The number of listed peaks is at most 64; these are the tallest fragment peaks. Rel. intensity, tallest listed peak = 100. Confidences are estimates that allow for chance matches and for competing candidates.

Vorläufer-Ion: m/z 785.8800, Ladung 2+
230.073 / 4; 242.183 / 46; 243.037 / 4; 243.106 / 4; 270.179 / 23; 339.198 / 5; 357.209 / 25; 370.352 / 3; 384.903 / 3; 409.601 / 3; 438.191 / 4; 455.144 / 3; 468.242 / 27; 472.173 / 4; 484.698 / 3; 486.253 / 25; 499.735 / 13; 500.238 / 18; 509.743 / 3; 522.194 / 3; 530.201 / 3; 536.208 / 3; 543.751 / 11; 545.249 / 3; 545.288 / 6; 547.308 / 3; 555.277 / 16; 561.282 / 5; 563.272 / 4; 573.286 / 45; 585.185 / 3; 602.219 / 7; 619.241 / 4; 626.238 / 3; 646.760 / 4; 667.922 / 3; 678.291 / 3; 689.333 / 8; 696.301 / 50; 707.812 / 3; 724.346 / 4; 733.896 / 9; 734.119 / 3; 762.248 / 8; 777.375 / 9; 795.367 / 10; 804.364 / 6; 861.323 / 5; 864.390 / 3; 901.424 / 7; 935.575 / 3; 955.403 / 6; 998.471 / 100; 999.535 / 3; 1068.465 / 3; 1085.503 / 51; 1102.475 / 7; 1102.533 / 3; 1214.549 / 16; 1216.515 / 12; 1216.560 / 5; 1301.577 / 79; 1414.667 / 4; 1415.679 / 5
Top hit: (cam)-VISESPPDQWEAR - fairly high
Modifications: carbamidomethylation on the N-terminus; Formula: C68H103N19O24; Calculated mass: 1569.7423 Da; Explained intensity: 67%; Backbone bonds with an ion: 9 of 12; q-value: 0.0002; Neutral mass: 1569.745 Da; Order taken from the database: W10-R13
Fragment ions:
- 242.183: a2
- 270.179: b2
- 339.198: b3-18
- 357.209: b3
- 468.242: b4-18
- 486.253: b4
- 499.735: y8^2+
- 555.277: b5-18
- 561.282: y4
- 573.286: b5
- 689.333: y5
- 777.375: prec-17^2+
- 804.364: y6
- 901.424: y7
- 998.471: y8
- 1068.465: y9-17
- 1085.503: y9
- 1214.549: y10
- 1301.577: y11
- 1414.667: y12
- 1415.679: y12 isotope

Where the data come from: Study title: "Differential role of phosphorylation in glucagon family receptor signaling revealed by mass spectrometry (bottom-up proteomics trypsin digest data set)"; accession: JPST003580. The analysed material came from Homo sapiens. Experimental condition: strain: FreeStyle 293-F; material: cells; treatment: biotinylated GCGR agonist; dose: 1 µM; time: 10 min. Digestion was done with trypsin.